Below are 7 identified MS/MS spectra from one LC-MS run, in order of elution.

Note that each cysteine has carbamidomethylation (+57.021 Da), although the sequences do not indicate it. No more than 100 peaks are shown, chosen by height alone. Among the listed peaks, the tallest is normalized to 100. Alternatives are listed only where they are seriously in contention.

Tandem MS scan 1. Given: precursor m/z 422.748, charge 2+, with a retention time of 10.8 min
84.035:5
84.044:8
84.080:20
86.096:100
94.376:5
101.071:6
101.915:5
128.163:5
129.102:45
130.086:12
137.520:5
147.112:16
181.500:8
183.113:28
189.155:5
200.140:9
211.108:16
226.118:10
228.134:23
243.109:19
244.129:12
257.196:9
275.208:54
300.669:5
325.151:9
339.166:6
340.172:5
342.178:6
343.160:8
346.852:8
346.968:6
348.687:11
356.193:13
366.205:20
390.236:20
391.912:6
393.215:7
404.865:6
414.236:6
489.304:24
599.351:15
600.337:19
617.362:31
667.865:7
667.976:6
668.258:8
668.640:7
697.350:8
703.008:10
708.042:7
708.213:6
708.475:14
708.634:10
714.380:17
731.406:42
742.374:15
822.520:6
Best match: LNQVDKK [0.99]
Modifications: none; Matched intensity: 71%; Protein: Uncharacterized protein (KIW84_034425, A0A9D5B563); Location: 152-158; Stretches of unproven order: none
Peak annotations:
84.044: immonium Q-NH3
84.080: immonium K-NH3
86.096: immonium L/I
101.071: immonium Q
129.102: y1-H2O
130.086: y1-NH3
147.112: y1
200.140: a2
211.108: b2-NH3
228.134: b2
243.109: internal NQ
244.129: internal DK
257.196: y2-H2O
275.208: y2
300.669: y5-NH3(2+)
339.166: b3-NH3
342.178: internal NQV
343.160: internal QVD
356.193: b3
366.205: y6(2+)
390.236: y3
414.236: parent-NH3(2+)
489.304: y4
599.351: y5-H2O
600.337: y5-NH3
617.362: y5
714.380: y6-NH3
731.406: y6

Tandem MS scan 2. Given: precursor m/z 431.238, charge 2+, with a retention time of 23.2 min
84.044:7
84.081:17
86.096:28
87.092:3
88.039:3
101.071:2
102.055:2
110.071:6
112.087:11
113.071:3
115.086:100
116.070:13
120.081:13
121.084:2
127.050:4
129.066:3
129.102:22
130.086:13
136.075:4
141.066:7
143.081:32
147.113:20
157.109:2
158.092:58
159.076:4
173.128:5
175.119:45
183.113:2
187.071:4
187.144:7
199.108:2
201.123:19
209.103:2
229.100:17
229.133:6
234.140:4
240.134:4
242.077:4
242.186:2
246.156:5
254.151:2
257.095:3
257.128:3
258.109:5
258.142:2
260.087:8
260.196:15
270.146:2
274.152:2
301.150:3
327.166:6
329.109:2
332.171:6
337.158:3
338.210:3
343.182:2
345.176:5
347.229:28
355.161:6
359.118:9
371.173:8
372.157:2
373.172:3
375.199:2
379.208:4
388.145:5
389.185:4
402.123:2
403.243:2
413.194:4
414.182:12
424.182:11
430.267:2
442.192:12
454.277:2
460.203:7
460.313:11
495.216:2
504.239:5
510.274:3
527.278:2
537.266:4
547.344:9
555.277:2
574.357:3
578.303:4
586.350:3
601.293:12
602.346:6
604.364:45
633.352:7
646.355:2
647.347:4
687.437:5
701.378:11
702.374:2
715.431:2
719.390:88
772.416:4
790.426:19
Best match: AADGSLSLK [0.99]
Modifications: none; Matched intensity: 55%; Stretches of unproven order: none
Peak annotations:
84.081: immonium K-NH3
86.096: immonium L/I
88.039: immonium D
115.086: a2
129.102: y1-H2O
130.086: y1-NH3
143.081: b2
147.113: y1
159.076: internal AD-CO
173.128: internal SL-CO
183.113: internal SL-H2O
187.071: internal AD
201.123: internal SL
242.077: internal DGS-H2O
242.186: y2-H2O
258.109: b3
260.087: internal DGS
260.196: y2
345.176: internal GSLS
347.229: y3
373.172: internal DGSL
460.313: y4
547.344: y5
586.350: y6-H2O
604.364: y6
701.378: y7-H2O
719.390: y7
772.416: y8-H2O
790.426: y8

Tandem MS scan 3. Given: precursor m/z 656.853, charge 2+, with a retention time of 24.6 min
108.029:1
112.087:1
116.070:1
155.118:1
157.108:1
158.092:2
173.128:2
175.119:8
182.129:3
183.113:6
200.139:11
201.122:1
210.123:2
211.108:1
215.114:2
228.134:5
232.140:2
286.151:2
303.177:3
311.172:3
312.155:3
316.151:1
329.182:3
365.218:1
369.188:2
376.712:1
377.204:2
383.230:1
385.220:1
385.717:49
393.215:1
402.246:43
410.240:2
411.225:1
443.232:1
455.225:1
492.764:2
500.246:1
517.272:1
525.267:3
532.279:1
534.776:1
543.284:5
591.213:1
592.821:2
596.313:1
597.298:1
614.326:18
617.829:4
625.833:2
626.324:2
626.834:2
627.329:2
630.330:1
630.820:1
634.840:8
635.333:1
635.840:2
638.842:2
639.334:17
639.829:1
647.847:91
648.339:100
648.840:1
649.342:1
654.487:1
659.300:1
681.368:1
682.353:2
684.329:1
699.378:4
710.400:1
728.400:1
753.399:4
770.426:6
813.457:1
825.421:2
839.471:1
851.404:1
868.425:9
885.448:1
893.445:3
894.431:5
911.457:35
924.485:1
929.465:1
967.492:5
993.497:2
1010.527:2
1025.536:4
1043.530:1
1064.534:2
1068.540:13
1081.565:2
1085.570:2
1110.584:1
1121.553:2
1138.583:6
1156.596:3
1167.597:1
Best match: QVTVDRPDVAGR [0.99]
Modifications: none; Matched intensity: 86%; Protein: AAA+ ATPase domain-containing protein (KIW84_050337, A0A9D5A987); Location: 423-434; Stretches of unproven order: none
Peak annotations:
112.087: immonium R-NH3
157.108: y1-H2O
158.092: y1-NH3
173.128: internal VT-CO
175.119: y1
183.113: internal VT-H2O
200.139: a2
201.122: internal VT
210.123: b2-H2O
211.108: b2-NH3
215.114: y2-NH3
228.134: b2
232.140: y2
286.151: y3-NH3
303.177: y3
311.172: b3-H2O
312.155: b3-NH3
316.151: internal TVD
329.182: b3
369.188: internal DRP
376.712: y7-H2O(2+)
377.204: y7-NH3(2+)
385.220: y4-NH3
385.717: y7(2+)
402.246: y4
410.240: b4-H2O
411.225: b4-NH3
443.232: y8(2+)
492.764: y9(2+)
500.246: y5-NH3
517.272: y5
525.267: b5-H2O
532.279: b10-H2O(2+)
534.776: y10-NH3(2+)
592.821: y11(2+)
596.313: y6-H2O
597.298: y6-NH3
614.326: y6
647.847: parent-H2O(2+)
648.339: parent-NH3(2+)
648.840: parent-NH3(2+) M+1
649.342: parent-NH3(2+) M+2
681.368: b6-H2O
682.353: b6-NH3
699.378: b6
753.399: y7-NH3
770.426: y7
868.425: y8-NH3
885.448: y8
893.445: b8-H2O
894.431: b8-NH3
911.457: b8
967.492: y9-NH3
993.497: b9-NH3
1010.527: b9
1064.534: b10-NH3
1068.540: y10-NH3
1081.565: b10
1085.570: y10
1110.584: a11
1121.553: b11-NH3
1138.583: b11

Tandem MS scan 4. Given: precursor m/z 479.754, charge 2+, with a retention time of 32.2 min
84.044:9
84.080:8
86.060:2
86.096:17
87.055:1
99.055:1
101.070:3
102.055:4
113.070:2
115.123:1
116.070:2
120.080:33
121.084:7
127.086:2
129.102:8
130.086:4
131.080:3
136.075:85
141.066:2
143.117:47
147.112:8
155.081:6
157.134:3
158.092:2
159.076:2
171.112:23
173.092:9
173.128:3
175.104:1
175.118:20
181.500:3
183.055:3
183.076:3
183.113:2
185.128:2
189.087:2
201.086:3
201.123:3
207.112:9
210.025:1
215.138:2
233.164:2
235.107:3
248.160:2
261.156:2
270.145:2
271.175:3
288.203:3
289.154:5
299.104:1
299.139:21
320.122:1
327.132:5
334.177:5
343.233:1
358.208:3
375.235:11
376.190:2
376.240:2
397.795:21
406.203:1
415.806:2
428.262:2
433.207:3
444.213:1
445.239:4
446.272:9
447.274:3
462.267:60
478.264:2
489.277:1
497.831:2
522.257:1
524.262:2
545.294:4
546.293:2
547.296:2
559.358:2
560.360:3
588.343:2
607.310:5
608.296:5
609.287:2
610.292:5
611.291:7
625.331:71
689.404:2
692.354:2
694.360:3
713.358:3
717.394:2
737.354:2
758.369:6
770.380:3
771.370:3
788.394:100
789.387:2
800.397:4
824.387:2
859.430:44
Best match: VAYYSSIR [0.99]
Modifications: none; Matched intensity: 67%; Stretches of unproven order: none
Peak annotations:
86.096: immonium L/I
136.075: immonium Y
143.117: a2
158.092: y1-NH3
171.112: b2
173.128: internal SI-CO
175.118: y1
183.113: internal SI-H2O
201.123: internal SI
207.112: internal AY-CO
235.107: internal AY
271.175: y2-NH3
288.203: y2
299.139: internal YY-CO
327.132: internal YY
334.177: b3
358.208: y3-NH3
375.235: y3
376.240: y3 M+1
445.239: y4-NH3
462.267: y4
625.331: y5
770.380: y6-H2O
771.370: y6-NH3
788.394: y6
859.430: y7

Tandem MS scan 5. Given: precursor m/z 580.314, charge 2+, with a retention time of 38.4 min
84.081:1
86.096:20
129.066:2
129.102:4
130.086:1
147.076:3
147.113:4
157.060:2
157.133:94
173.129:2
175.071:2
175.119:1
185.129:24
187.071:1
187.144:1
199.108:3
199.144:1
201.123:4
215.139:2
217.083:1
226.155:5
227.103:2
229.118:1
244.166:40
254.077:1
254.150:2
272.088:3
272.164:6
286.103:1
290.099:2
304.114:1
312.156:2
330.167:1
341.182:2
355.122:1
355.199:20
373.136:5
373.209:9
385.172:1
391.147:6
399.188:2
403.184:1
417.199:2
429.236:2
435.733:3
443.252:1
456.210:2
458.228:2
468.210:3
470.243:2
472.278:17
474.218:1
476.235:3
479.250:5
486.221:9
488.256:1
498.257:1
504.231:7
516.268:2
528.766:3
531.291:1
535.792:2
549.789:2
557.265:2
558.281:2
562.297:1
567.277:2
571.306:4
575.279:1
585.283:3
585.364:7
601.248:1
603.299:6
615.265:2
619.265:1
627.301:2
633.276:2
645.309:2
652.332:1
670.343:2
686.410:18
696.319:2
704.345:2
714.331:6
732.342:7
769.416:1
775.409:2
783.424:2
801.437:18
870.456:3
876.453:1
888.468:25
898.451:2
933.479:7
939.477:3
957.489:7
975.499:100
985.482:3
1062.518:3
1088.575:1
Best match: ALSSDTIVEPK [0.99]
Modifications: none; Matched intensity: 81%; Stretches of unproven order: none
Peak annotations:
84.081: immonium K-NH3
86.096: immonium L/I
129.102: y1-H2O
130.086: y1-NH3
147.076: internal SS-CO
147.113: y1
157.060: internal SS-H2O
157.133: a2
173.129: internal LS-CO
175.071: internal SS
185.129: b2
187.144: internal TI-CO
199.108: internal EP-CO
201.123: internal LS
215.139: internal TI
217.083: internal DT
226.155: y2-H2O
227.103: internal EP
229.118: internal VE
244.166: y2
254.150: b3-H2O
272.088: internal SSD-H2O
272.164: b3
286.103: internal SDT-H2O
290.099: internal SSD
304.114: internal SDT
312.156: internal DTI-H2O
330.167: internal DTI
341.182: b4-H2O
355.199: y3-H2O
373.209: y3
391.147: internal SSDT
403.184: internal LSSD
417.199: internal SDTI
429.236: internal DTIV
435.733: y8-H2O(2+)
443.252: internal TIVE
456.210: b5-H2O
472.278: y4
474.218: b5
479.250: y9-H2O(2+)
488.256: y9(2+)
535.792: y10-H2O(2+)
571.306: parent-H2O(2+)
585.364: y5
670.343: b7-H2O
686.410: y6
769.416: b8-H2O
783.424: y7-H2O
801.437: y7
870.456: y8-H2O
888.468: y8
898.451: b9-H2O
957.489: y9-H2O
975.499: y9
1088.575: y10

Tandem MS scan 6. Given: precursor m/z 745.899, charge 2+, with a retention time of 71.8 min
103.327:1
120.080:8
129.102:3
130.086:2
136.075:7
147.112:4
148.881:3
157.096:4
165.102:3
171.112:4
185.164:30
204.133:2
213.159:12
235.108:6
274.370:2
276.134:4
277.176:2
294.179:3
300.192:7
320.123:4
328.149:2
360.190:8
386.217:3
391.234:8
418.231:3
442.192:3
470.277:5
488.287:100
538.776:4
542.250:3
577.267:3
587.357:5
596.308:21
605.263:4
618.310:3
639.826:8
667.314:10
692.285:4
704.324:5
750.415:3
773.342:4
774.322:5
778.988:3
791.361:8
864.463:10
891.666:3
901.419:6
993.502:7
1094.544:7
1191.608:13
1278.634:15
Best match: LVSPTENYVPPFK [0.99]
Modifications: none; Matched intensity: 76%; Protein: PsbP domain-containing protein 5 (KIW84_050957, A0A9D5AFB2); Location: 455-467; Stretches of unproven order: L1-V2
Peak annotations:
120.080: immonium F
129.102: y1-H2O
130.086: y1-NH3
136.075: immonium Y
147.112: y1
185.164: a2
213.159: b2
294.179: y2
300.192: b3
328.149: internal PTE
360.190: internal YVP
391.234: y3
442.192: internal PTEN
470.277: y4-H2O
488.287: y4
538.776: y9-H2O(2+)
587.357: y5
596.308: y10(2+)
639.826: y11(2+)
704.324: internal PTENYV
750.415: y6
864.463: y7
993.502: y8
1094.544: y9
1191.608: y10
1278.634: y11

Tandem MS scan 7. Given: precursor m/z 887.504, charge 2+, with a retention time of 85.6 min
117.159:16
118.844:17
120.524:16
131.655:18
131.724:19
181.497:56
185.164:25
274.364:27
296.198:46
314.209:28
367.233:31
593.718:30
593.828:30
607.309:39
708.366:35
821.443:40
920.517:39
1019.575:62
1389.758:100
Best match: IVTAPSSVVVLTPESFK [0.90]
Modifications: none; Matched intensity: 66%; Protein: protein disulfide-isomerase (KIW84_064444, A0A9D4WBQ9); Location: 140-156; Stretches of unproven order: I1-T3, P5-V8, P13-K17
Peak annotations:
185.164: a2
296.198: b3-H2O
314.209: b3
367.233: b4-H2O
607.309: y5
708.366: y6
821.443: y7
920.517: y8
1019.575: y9
1389.758: y13

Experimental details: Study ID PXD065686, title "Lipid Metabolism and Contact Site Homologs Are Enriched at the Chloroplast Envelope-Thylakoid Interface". Organism: Lathyrus oleraceus. Sample conditions: material: chloroplast membrane fraction; extract: sucrose gradient membrane fraction, in-gel tryptic digest. Protease: trypsin. Data were collected on Orbitrap Eclipse.